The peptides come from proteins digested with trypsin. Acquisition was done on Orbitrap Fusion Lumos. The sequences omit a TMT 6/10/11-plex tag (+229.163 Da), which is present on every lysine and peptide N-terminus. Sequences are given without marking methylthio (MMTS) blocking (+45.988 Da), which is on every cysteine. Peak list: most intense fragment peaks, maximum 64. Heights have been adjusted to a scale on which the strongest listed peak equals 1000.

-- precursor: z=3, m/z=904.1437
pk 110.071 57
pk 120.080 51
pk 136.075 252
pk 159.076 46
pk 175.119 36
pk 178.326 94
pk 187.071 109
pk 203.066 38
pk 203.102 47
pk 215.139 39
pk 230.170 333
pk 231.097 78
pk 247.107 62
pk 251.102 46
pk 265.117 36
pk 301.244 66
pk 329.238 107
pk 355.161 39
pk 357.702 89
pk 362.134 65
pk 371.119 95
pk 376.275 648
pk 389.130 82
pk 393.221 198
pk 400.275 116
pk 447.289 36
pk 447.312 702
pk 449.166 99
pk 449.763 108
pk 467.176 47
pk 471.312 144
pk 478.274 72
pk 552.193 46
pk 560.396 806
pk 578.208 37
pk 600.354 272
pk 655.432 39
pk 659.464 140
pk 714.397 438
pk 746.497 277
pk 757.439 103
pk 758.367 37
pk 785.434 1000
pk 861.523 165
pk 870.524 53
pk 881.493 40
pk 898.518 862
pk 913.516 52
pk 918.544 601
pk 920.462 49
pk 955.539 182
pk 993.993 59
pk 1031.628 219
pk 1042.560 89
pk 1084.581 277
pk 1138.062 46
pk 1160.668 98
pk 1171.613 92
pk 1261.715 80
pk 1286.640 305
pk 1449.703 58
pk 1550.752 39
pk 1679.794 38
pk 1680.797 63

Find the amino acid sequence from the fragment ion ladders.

Taking the precursor at m/z 904.1437 with its charge of 3+, we get a neutral mass of 2709.409 Da.

y-ion series, C-terminus onward, starting at 19.018 (water plus a proton):
y1 376.275: +357.257 = K(+229.16)
y2 447.312: +71.037 = A
y3 560.396: +113.084 = L/I
y4 659.464: +99.068 = V
y5 746.497: +87.033 = S
y6 861.523: +115.026 = D
y7 918.544: +57.021 = G
y8 1031.628: +113.084 = L/I
y9 1160.668: +129.040 = E
y10 1261.715: +101.047 = T
Beyond the last y ion, up to the whole peptide (MH+): 1448.70 = an unresolved gap

The b-ion series, read from the N-terminus, with a start of 1.007 (one proton):
b1 329.238: +328.231 = V with the terminal +229.16
b2 400.275: +71.037 = A
b3 471.312: +71.037 = A
b4 600.354: +129.042 = E
b5 714.397: +114.043 = N
b6 785.434: +71.037 = A
b7 898.518: +113.084 = L/I
b8 955.539: +57.021 = G
b9 1084.581: +129.042 = a mass that would fit E
b10 1171.613: +87.032 = S
b11 1286.640: +115.027 = D
b12 1449.703: +163.063 = Y
b13 1550.752: +101.049 = T
b14 1679.794: +129.042 = E

Combined: VAAENALG[129.042 Da]SDYTELGDSVLAK. These steps give only the mass of each gap. Mass does not tell L from I, so L stands for either.

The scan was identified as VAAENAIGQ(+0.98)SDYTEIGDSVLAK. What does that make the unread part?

129.042: Q(+0.98), 129.043 by calculation
Peptide mass: 2709.411 Da (calculated).

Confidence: 0.99
Fragment annotation: 376.275 is y1+; 447.312 is y2+; 560.396 is y3+; 659.464 is y4+; 746.497 is y5+; 861.523 is y6+; 918.544 is y7+; 1031.628 is y8+; 1160.668 is y9+; 1261.715 is y10+; 329.238 is b1+; 400.275 is b2+; 471.312 is b3+; 600.354 is b4+; 714.397 is b5+; 785.434 is b6+; 898.518 is b7+; 955.539 is b8+; 1084.581 is b9+; 1171.613 is b10+; 1286.640 is b11+; 1449.703 is b12+; 1550.752 is b13+; 1679.794 is b14+; 881.493 is b7-NH3+; 301.244 is a1+; 757.439 is a6+; 870.524 is a7+; 159.076 is internal GQ(+0.98)-CO; 187.071 is internal GQ(+0.98); 203.066 is internal SD; 203.102 is internal TE-CO; 231.097 is internal TE; 247.107 is internal YT-H2O; 265.117 is internal YT; 389.130 is internal GQ(+0.98)SD; 467.176 is internal SDYT; 136.075 is Y immonium; 230.170 is tag ion; 1680.797 is b14+ iso1